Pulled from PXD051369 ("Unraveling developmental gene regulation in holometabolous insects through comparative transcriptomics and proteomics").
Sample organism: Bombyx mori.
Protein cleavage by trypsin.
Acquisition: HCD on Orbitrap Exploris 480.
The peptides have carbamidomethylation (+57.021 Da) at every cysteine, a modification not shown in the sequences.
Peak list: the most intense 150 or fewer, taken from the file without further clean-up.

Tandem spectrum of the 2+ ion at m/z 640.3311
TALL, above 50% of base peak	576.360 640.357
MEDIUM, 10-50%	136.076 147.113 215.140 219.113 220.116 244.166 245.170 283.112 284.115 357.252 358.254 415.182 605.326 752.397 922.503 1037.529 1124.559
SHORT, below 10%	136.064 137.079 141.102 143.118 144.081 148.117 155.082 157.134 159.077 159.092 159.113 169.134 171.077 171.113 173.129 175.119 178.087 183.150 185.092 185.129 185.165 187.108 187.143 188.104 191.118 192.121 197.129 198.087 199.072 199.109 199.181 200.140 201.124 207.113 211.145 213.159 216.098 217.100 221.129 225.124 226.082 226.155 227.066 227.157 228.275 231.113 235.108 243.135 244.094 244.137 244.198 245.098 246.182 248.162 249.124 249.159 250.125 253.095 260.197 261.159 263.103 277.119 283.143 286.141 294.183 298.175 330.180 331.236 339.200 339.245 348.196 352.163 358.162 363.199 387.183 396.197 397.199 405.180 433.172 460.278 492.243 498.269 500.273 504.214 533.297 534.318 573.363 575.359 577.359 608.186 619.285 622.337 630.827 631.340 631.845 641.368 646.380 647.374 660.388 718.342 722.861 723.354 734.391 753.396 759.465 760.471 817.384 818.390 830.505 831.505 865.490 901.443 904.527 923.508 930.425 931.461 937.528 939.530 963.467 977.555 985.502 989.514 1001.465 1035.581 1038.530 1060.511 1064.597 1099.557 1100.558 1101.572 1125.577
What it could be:
* [Acetyl]-LSDGLFLETSR (very likely)
Formula: C56H90N14O20
Calculated mass: 1278.6456 Da
Mass error: +1.6 ppm
Explained intensity: 15%
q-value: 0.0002
Species: Bombyx mori
Precursor neutral mass: 1278.648 Da
Peak labels:
mz,ion
175.119,y1
215.140,a2
225.124,b2-18
243.135,b2
358.162,b3
363.199,y3
415.182,b4
492.243,y4
605.326,y5
734.391,y6-18
752.397,y6
753.396,y6 13C
922.503,y8
923.508,y8 13C
1037.529,y9
1038.530,y9 13C
1124.559,y10